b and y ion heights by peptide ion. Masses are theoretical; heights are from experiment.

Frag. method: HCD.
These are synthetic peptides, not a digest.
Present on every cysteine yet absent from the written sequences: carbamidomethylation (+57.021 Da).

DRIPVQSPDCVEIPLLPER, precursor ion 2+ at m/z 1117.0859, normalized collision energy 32
175.12	170	y1
272.14	80	b2
385.22	50	b3
401.21	150	y3
581.34	40	b5
698.83	80	b12++
709.40	60	b6
724.44	150	y6
796.43	40	b7
803.90	40	b14++
837.52	190	y7
924.98	60	y16++
1008.51	310	b9
1059.57	999	y18++
1225.66	330	y10
1267.61	40	b11
1396.65	240	b12
1437.74	130	y12
1509.74	130	b13
1524.77	90	y13
1719.87	70	b15
1832.96	110	b16
1848.95	120	y16
1962.04	50	y17

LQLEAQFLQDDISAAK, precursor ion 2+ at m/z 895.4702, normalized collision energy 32
147.11	50	y1
218.15	80	y2
242.15	999	b2
289.19	70	y3
355.23	200	b3
376.22	230	y4
424.21	40	y8++
484.28	70	b4
489.30	120	y5
555.31	50	b5
604.33	100	y6
719.36	120	y7
847.42	150	y8
943.52	10	b8
960.50	200	y9
1107.57	210	y10
1235.63	80	y11
1306.66	160	y12
1435.71	90	y13
1548.79	100	y14

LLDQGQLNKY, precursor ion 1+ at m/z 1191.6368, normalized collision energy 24
424.22	130	y3
537.30	240	y4
655.34	470	b6
665.36	190	y5
722.38	410	y6
768.43	789	b7
850.44	949	y7
882.47	629	b8
965.47	430	y8
1010.56	999	b9

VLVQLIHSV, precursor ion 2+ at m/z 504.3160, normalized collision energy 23
205.12	50	y2
213.16	999	b2
228.13	90	y4++
312.23	160	b3
342.18	240	y3
348.71	30	y6++
398.24	430	y7++
402.26	20	b7++
440.29	70	b4
445.78	30	b8++
454.78	100	y8++
455.26	180	y4
553.37	70	b5
568.35	250	y5
666.45	30	b6
696.40	440	y6
795.47	909	y7
803.51	20	b7
908.56	110	y8

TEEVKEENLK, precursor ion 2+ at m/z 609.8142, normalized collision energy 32
147.11	360	y1
231.10	999	b2
260.20	120	y2
360.14	809	b3
374.24	150	y3
380.71	100	y6++
430.25	110	y7++
459.21	110	b4
480.22	20	b8++
494.77	250	y8++
503.28	210	y4
559.29	250	y9++
587.30	30	b5
632.33	519	y5
716.35	80	b6
760.42	789	y6
845.39	60	b7
859.49	519	y7
959.43	150	b8
988.53	669	y8
1072.52	70	b9
1117.57	30	y9

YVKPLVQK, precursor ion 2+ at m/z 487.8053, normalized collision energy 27
147.11	150	y1
263.14	260	b2
275.17	100	y2
356.74	440	y6++
374.24	60	y3
391.23	30	b3
406.27	90	y7++
414.75	20	b7++
487.32	40	y4
584.38	999	y5
601.37	40	b5
700.44	140	b6
712.47	819	y6
811.54	90	y7
828.50	80	b7

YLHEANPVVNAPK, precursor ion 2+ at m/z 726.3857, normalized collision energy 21
244.17	80	y2
277.15	20	b2
315.20	30	y3
414.21	140	b3
429.25	40	y4
528.31	20	y5
543.26	110	b4
588.31	999	y11++
604.81	20	b11++
614.29	90	b5
644.85	50	y12++
724.44	130	y7
728.34	110	b6
838.48	110	y8
909.52	130	y9
924.46	10	b8
1023.53	40	b9
1038.56	140	y10
1137.57	20	b10
1175.62	30	y11
1208.61	60	b11

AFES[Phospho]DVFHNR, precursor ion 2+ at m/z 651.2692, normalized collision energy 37
175.12	260	y1
219.11	370	b2
289.16	480	y2
336.68	90	y5++
348.16	30	b3
426.22	719	y3
542.22	20	y8++
573.29	999	y4
630.18	30	b5
672.36	609	y5
787.38	240	y6
954.38	40	y7

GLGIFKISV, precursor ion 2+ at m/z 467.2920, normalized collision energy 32
118.09	250	y1
171.11	899	b2
205.12	430	y2
228.13	609	b3
341.22	60	b4
408.75	100	b8++
446.30	559	y4
488.29	80	b5
593.37	999	y5
706.45	100	y6
729.47	130	b7
763.47	579	y7
816.50	90	b8

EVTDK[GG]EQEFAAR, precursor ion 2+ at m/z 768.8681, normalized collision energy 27
175.12	210	y1
229.12	200	b2
246.16	260	y2
317.19	390	y3
330.17	60	b3
445.19	50	b4
464.26	480	y4
546.78	330	y8++
593.30	410	y5
604.29	230	y9++
646.29	160	b10++
654.81	999	y10++
687.33	80	b5
704.35	120	y11++
721.36	639	y6
816.37	80	b6
850.41	839	y7
944.43	40	b7
1073.47	40	b8
1092.54	250	y8
1207.57	280	y9
1220.54	30	b9
1291.58	70	b10
1308.62	360	y10
1362.62	30	b11

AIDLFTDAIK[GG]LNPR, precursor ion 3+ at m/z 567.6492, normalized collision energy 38
175.12	370	y1
185.13	370	b2
272.17	450	y2
300.16	490	b3
371.22	50	y5++
386.21	460	y3
427.76	80	y6++
463.28	50	y7++
499.30	729	y4
741.44	999	y5
854.52	470	y6
925.56	430	y7
960.50	150	b9
1040.58	629	y8
1141.63	699	y9
1288.70	170	y10